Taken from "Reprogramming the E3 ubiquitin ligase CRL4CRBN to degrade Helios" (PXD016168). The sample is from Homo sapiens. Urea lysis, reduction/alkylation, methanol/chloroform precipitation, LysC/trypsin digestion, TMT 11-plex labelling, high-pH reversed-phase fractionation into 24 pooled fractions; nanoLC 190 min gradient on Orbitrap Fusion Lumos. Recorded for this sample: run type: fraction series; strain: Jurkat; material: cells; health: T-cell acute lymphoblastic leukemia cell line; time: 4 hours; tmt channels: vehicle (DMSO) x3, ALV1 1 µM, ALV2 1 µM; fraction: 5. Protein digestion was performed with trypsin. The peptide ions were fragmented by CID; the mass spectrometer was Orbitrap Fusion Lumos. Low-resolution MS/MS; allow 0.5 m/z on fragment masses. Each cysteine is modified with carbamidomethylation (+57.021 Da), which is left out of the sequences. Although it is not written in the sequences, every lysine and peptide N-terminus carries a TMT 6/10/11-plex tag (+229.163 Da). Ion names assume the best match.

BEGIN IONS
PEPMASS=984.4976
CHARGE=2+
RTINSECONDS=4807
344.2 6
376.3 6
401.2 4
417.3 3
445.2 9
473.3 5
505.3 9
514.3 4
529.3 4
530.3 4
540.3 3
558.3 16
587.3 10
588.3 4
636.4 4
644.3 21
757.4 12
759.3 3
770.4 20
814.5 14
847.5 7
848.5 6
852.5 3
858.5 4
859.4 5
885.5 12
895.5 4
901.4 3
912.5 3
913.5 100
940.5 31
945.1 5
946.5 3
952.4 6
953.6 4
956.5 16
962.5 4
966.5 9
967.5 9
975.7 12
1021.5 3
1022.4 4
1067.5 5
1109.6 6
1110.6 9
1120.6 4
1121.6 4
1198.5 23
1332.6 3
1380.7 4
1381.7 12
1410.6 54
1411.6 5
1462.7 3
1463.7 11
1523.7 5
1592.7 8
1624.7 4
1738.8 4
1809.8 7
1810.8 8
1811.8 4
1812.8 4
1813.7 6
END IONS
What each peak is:
b1 344.2
y1 376.3
a2 417.3
b2 445.2
y2 505.3
a3 530.3
b3-H2O 540.3
b3 558.3
y3 636.4
b5 770.4
y5 852.5
b6 901.4
parent-H2O++ 975.7
y7 1067.5
y8 1198.5
b10 1332.6
y10 1410.6
y10 isotope 1411.6
b11 1463.7
y11 1523.7
b12 1592.7
y12 1624.7
Candidates:
1. NTLPDMNTSEMEK - confident, 99%
Mods: only the fixed ones; Elemental formula: C76[13C]8H140N18[15N]2O29S2; Calculated mass: 1966.9746 Da; Explained intensity: 36%; Bond coverage: 9 of 12; Source protein: TBC1 domain family member 4 (TBC1D4, O60343); Position in protein: 1146-1158; Protein's organism: Homo sapiens; Stretches of unproven order: P4-D5, N7-T8, S9-E10